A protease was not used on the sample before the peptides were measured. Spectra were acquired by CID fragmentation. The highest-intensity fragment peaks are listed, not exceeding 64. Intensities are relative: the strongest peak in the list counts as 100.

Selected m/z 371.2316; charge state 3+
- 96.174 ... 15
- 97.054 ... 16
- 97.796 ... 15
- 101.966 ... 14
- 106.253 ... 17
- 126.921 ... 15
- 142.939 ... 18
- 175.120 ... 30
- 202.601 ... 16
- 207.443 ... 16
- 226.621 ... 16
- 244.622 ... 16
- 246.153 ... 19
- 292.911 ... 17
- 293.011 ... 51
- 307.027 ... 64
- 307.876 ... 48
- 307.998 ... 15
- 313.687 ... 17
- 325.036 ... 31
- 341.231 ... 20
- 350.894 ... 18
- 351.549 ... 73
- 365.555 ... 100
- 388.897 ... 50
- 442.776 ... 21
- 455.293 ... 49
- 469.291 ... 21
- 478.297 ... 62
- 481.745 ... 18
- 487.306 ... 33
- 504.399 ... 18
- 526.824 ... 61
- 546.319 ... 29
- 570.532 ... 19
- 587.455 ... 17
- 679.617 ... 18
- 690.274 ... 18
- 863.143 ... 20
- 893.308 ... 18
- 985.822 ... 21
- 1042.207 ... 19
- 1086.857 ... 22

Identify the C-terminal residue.
Arginine, i.e. R.

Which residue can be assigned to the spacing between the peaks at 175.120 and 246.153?
Peak-to-peak difference 71.033; matches alanine (A), residue mass 71.037.

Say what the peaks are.
175.12 -> y1, 246.15 -> y2, 313.69 -> y5-NH3^2+, 341.23 -> b3, 365.56 -> p-NH3^3+, 442.78 -> y7^2+, 469.29 -> b4, 478.30 -> y8^2+, 487.31 -> y4

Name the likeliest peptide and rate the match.
* RALQRLQAR, probability 99%

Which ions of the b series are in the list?
b3 and b4.